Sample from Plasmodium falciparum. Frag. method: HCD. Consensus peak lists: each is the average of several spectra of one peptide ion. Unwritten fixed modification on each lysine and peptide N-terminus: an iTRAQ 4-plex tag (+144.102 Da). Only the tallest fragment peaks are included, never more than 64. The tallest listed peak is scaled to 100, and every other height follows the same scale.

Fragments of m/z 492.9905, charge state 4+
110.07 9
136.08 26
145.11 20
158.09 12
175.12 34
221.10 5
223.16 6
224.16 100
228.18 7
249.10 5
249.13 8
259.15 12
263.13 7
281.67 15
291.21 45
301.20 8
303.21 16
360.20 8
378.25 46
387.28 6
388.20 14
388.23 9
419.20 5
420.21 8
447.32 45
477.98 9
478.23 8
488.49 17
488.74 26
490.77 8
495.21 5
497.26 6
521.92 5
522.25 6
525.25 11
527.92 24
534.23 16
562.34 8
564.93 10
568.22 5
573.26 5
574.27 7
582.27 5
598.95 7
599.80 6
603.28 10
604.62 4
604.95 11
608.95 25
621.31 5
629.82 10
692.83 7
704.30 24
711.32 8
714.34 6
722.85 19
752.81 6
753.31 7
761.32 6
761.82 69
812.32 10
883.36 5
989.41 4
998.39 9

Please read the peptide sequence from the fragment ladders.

The precursor has m/z 492.9905 and charge 4+, which gives a neutral mass of 1967.933 Da.

y series read C-terminus first; origin at water plus a proton (19.018):
y1 175.12: +156.10 = R
y2 447.32: +272.20 = K(+144.10)
y3 562.34: +115.02 = D
MH+ exceeds the last y ion by 1406.60, corresponding to a gap that this step does not resolve

Reading the b ions from the N-terminus, with a proton (1.007) as the start:
b1 259.15: +258.14 = N with the terminal +144.10
b2 388.20: +129.05 = E
b3 525.25: +137.05 = H
b4 582.27: +57.02 = G
b5 711.32: +129.05 = E
b7 989.41: +278.09 = a gap that may be D + Y, or F + M, or M + M(+15.99) (this step gives no order)

The complement of y 562.34 lies 418.20 from b 989.41: a gap that this step does not resolve

From these steps alone: NEHGE<278.09><418.20>DKR.

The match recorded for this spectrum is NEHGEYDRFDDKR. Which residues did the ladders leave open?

Gap 278.09 -> YD (278.090)
Gap 418.20 -> RFD (418.196)
The peptide's calculated mass is 1967.933 Da.

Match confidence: 0.99
Peaks accounted for: y1 +R (175.12), y2 +K (447.32), y2 2+ (224.16), y3 +D (562.34), y3 2+ (281.67), y6 2+ +RFD (490.77), y8 2+ +YD (629.82), y8 3+ (420.21), y10 2+ +GE (722.85), y11 3+ +H (527.92), b1 +N (259.15), b2 +E (388.20), b3 +H (525.25), b3 2+ (263.13), b4 +G (582.27), b5 +E (711.32), b7 +YD (989.41), b7 2+ (495.21), b8 2+ +R (573.26), b10 2+ +FD (704.30), b11 2+ +D (761.82), b12 3+ +K (598.95), y1-NH3 (158.09), y8-NH3 2+ (621.31), y10-NH3 2+ (714.34), b11-H2O 2+ (752.81), b11-NH3 2+ (753.31), a2 (360.20), a3 (497.26), p-H2O 4+ (488.49), p-NH3 4+ (488.74), DK internal (388.23), DRF internal (419.20), DRFD internal (534.23), imm. H (110.07), imm. Y (136.08), tag ion (145.11)